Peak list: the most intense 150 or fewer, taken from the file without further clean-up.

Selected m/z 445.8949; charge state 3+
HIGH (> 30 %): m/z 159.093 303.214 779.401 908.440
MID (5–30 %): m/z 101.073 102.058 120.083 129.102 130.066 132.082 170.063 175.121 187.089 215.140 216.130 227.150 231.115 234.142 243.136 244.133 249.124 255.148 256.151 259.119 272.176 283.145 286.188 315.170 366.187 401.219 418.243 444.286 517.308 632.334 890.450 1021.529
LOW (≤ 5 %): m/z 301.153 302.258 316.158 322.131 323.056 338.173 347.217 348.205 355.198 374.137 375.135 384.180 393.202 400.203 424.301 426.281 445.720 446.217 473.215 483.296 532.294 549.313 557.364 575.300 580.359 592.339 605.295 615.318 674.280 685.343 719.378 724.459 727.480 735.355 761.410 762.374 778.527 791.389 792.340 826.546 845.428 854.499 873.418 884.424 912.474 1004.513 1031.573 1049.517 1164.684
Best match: GAWLEFDVDKR
Confidence: high
Mods: none
Formula: C61H90N16O18
Monoisotopic mass: 1334.6619 Da
Precursor error: +0.7 ppm
Intensity explained: 57%
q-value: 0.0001
Protein: DNA-directed RNA polymerase subunit beta (rpoB, Q8NT26)
Location: 198-208
Species: Corynebacterium glutamicum
Order taken from the database: G1-W3
Fragment annotation: 159.093 imm W, 303.214 y2, 779.401 y6, 908.440 y7, 175.121 y1, 632.334 y5, 101.073 a2, 120.083 imm F, 517.308 y4, 418.243 y3, 286.188 y2-NH3, 401.219 y3-NH3, 1021.529 y8, 615.318 y5-NH3, 762.374 y6-NH3, 1004.513 y8-NH3

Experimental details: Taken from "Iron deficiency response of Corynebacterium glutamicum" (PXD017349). Sample origin: Corynebacterium glutamicum ATCC 13032. Sample conditions: strain: ATCC 13032; genotype: wild type; material: cells; medium: glucose minimal medium; time: late exponential phase; treatment: regular iron; dose: 36 µM iron. Digest: trypsin. MS instrument: TripleTOF 6600.